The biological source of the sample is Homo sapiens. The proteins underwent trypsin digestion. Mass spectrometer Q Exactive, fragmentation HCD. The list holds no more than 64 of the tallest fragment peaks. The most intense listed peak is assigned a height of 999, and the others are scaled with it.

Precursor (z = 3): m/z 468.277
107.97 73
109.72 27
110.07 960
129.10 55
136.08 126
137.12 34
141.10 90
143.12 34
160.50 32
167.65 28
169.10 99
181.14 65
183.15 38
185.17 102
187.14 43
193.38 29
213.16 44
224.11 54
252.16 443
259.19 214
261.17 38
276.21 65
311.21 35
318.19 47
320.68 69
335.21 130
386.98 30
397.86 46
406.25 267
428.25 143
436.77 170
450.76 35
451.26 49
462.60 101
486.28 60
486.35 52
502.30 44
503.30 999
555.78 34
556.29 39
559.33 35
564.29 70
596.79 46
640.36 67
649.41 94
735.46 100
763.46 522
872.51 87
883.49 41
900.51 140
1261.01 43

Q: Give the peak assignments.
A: 181.14 [y1]; 335.21 [y3]; 406.25 [y4]; 503.30 [y5]; 252.16 [y5++]; 640.36 [y6]; 320.68 [y6++]; 276.21 [b2]; 486.35 [b4]; 649.41 [b5]; 763.46 [b6]; 900.51 [b7]; 450.76 [b7++]; 261.17 [y2-NH3]; 318.19 [y3-NH3]; 486.28 [y5-NH3]; 259.19 [b2-NH3]; 883.49 [b7-NH3]; 735.46 [a6]; 462.60 [precursor-NH3+++]; 141.10 [int PA-CO]; 169.10 [int PA]; 110.07 [imm(H)]; 136.08 [imm(Y)]

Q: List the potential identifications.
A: LR[Label:13C(6)]PLYNHPAGPR[Label:13C(6)] (very strong, 99%)

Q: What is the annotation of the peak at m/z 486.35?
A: At m/z 486.35: b4, corresponding to the first 4 residues (LRPL), charge 1+.

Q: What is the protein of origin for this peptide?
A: Mitochondrial pyruvate carrier 2 (MPC2, O95563), residues 28 to 39.

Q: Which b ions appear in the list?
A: b2, b4, b5, b6 and b7.